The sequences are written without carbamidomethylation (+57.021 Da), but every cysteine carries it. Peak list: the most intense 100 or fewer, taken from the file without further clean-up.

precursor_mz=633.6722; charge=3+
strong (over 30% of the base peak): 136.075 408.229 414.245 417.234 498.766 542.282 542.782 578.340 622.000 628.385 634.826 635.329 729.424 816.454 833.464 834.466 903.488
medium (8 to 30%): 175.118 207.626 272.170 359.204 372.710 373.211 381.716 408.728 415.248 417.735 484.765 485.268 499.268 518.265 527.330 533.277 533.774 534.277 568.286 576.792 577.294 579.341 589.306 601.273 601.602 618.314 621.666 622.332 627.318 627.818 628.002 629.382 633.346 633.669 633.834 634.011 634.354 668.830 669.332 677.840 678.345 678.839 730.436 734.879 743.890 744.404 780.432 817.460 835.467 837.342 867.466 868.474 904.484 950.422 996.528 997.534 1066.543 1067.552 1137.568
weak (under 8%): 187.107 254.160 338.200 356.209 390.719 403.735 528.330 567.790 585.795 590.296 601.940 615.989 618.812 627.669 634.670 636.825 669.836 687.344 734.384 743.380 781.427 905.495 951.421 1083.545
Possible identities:
1. PRPLNPSAYSSTTLPAAR, 99%
Modifications: none; Formula: C83H135N25O26; Calculated monoisotopic mass: 1898.0010 Da; Precursor error: -3.3 ppm; Bond coverage: 12 of 17; Source protein: Plakophilin-4 (PKP4, Q99569); Position in protein: 253-270; Protein's organism: Homo sapiens; Precursor neutral mass: 1897.995 Da
Explained peaks:
175.12  y1
414.25  y4
207.63  y4²⁺
527.33  y5
628.39  y6
729.42  y7
816.45  y8
903.49  y9
1066.54  y10
533.77  y10²⁺
254.16  b2
578.34  b5
338.20  b6²⁺
381.72  b7²⁺
833.46  b8
417.23  b8²⁺
996.53  b9
498.77  b9²⁺
1083.55  b10
542.28  b10²⁺
585.80  b11²⁺
743.38  b14²⁺
356.21  y7-H2O²⁺
744.40  b7-H2O
372.71  b7-H2O²⁺
408.23  b8-H2O²⁺
533.28  b10-H2O²⁺
576.79  b11-H2O²⁺
627.32  b12-H2O²⁺
677.84  b13-H2O²⁺
734.38  b14-H2O²⁺
734.88  b14-NH3²⁺
627.67  p-H2O³⁺
628.00  p-NH3³⁺
633.67  p³⁺
136.08  imm Y
373.21  b7-H2O²⁺ iso1
408.73  b8-H2O²⁺ iso1
415.25  y4 iso1
417.74  b8²⁺ iso1
499.27  b9²⁺ iso1
528.33  y5 iso1
534.28  y10²⁺ iso1
542.78  b10²⁺ iso1
577.29  b11-H2O²⁺ iso1
579.34  b5 iso1
627.82  b12-H2O²⁺ iso1
678.35  b13-H2O²⁺ iso1
817.46  y8 iso1
834.47  b8 iso1
835.47  b8 iso2
904.48  y9 iso1
905.50  y9 iso2
997.53  b9 iso1
1067.55  y10 iso1

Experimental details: The sample derives from Homo sapiens. How were the ions fragmented? By HCD.